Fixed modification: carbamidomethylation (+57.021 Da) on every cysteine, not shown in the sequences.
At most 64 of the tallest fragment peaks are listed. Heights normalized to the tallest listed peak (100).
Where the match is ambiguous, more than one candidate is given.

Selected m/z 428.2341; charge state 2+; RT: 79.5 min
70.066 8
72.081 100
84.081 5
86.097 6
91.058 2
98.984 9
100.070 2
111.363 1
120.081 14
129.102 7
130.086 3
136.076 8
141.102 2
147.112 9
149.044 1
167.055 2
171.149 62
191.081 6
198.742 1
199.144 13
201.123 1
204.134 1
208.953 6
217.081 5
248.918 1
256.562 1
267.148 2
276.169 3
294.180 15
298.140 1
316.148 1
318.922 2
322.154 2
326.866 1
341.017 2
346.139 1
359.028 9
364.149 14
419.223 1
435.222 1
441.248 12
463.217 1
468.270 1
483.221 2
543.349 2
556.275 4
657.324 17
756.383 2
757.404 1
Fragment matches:
mz,ion
147.112,y1 +K
294.180,y2 +F
441.248,y3 +F
556.275,y4 +D
657.324,y5 +T
199.144,b2 +VV
129.102,y1-H2O
130.086,y1-NH3
276.169,y2-H2O
171.149,a2
419.223,parent-H2O^2+
201.123,internal VT
217.081,internal TD
298.140,internal VTD-H2O
316.148,internal VTD
346.139,internal TDF-H2O
364.149,internal TDF
463.217,internal VTDF
72.081,imm(V)
84.081,imm(K-NH3)
120.081,imm(F)
Candidate peptides:
1) VVTDFFK (0.99)
Chemical formula: C42H62N8O11
Monoisotopic mass: 854.4538 Da
Precursor mass error: -0.2 ppm
Explained intensity: 78%
Backbone bonds with an ion: 5 of 6
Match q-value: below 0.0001
Organism: Bacillus atrophaeus
Order taken from the database: none

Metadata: Sample: Bacillus atrophaeus ATCC 9372. Recorded for this sample: strain: ATCC 9372; material: spores; extract: SDS-PAGE single band, trypsin digest. Enzyme used for proteolysis: trypsin. MS/MS acquired on Q Exactive HF.